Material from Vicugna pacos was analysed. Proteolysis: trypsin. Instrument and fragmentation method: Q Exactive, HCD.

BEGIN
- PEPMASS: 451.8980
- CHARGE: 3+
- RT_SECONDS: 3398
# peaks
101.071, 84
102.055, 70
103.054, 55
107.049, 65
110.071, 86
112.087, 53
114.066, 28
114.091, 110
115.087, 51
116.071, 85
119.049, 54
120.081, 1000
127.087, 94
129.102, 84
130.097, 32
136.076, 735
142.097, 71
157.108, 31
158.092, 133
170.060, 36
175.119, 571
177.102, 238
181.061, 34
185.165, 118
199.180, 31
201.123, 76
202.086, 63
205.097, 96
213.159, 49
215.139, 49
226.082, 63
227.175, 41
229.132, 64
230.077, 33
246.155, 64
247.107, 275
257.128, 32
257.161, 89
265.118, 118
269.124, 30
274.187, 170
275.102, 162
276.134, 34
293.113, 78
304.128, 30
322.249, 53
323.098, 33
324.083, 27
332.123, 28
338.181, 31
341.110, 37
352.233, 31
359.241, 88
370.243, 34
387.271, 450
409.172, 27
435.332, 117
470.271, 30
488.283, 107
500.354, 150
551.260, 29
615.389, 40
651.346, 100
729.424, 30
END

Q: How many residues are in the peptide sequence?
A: 11 amino acid residues.

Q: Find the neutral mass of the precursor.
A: Taking the proton mass 1.00728 off the m/z and then multiplying by 3 gives 1352.672 Da.

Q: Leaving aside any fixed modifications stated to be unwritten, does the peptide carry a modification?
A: No modifications to list.

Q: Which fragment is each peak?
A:
y(1)+ 175.119
y(2)+ 274.187
y(3)+ 387.271
y(4)+ 500.354
y(6)+ 729.424
b(2)+ 293.113
y(1)-H2O+ 157.108
y(1)-NH3+ 158.092
y(2)-NH3+ 257.161
y(3)-NH3+ 370.243
b(2)-H2O+ 275.102
b(3)-H2O+ 332.123
a(1)+ 102.055
a(2)+ 265.118
GF-CO internal 177.102
LV-CO internal 185.165
IL-CO internal 199.180
GF internal 205.097
LV internal 213.159
IL internal 227.175
ND internal 230.077
FQ internal 276.134
imm(Q) 101.071
imm(R-NH3) 112.087
imm(F) 120.081
imm(Y) 136.076

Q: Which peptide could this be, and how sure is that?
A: EYGFQNDILVR - 0.99

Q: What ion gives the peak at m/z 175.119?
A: It is y(1)+ at m/z 175.119: the last residue (R), charge 1+.